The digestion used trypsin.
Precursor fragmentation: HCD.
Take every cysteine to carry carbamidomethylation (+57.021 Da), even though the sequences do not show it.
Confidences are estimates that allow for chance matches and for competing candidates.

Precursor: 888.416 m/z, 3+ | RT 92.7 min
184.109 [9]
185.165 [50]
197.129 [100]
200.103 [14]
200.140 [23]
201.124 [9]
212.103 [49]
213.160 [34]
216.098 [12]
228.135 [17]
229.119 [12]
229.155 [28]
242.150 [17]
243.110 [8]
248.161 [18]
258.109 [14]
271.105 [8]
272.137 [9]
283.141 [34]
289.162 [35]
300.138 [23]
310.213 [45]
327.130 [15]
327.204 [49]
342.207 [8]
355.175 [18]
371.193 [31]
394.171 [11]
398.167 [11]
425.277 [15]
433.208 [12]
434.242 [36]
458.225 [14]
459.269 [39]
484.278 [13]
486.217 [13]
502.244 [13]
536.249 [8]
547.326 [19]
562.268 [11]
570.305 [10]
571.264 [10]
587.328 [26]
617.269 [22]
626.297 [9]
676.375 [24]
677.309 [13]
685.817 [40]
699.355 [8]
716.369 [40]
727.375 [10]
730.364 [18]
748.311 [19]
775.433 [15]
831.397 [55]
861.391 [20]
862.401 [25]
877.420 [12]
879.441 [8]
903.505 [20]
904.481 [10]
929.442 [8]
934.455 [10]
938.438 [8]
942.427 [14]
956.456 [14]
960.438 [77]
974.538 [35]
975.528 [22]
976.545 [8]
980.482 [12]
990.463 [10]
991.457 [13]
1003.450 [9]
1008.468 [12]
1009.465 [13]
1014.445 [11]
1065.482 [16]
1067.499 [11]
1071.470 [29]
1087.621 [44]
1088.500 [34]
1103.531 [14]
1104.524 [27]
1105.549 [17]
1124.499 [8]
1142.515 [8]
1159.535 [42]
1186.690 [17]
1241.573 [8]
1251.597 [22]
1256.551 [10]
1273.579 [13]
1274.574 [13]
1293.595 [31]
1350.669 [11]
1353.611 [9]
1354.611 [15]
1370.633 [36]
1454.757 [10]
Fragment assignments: y2 = 289.162, y4 = 459.269, y5 = 587.328, y6 = 716.369, y7 = 831.397, y8 = 960.438, y9 = 1088.500, y10 = 1159.535, y11 = 1273.579, y12 = 1370.633, y12++ = 685.817, b3 = 300.138, b4 = 486.217, b6 = 748.311, b7 = 861.391, b8 = 1008.468, b9 = 1065.482, b11 = 1293.595, y2-NH3 = 272.137, y5-NH3 = 570.305, y8-H2O = 942.427, y9-NH3 = 1071.470, y10-NH3 = 1142.515, y10-H2O++ = 571.264, y11-NH3 = 1256.551, y12-NH3 = 1353.611, y12-NH3++ = 677.309, b8-H2O = 990.463, a4 = 458.225, PNA internal = 283.141, DPN internal = 327.130, PAW internal = 355.175, DPNA internal = 398.167, DLFG internal = 433.208, PAWF internal = 502.244, WFDL internal = 562.268, PAWFD internal = 617.269, b8 iso1 = 1009.465, y11 iso1 = 1274.574, y12-NH3 iso1 = 1354.611
Proposed sequence: MPAWFDLFGLDPNAQEDEQGINR, firm, 99%
Chemical formula: C118H171N31O38S
Observed mass: 2662.226 Da
Residues whose order the peaks leave open: M1-A3, F5-D6, L10-D11, G20-I21, N22-R23
Probably co-isolated: LVNLGCATGHPSFVMSNSFTNQVLAQVELWTK (4+), giving b2 = 213.160, y2 = 248.161, b3 = 327.204, y3 = 434.242, y4 = 547.326, y6 = 775.433, y8 = 974.538, y9 = 1087.621, y10 = 1186.690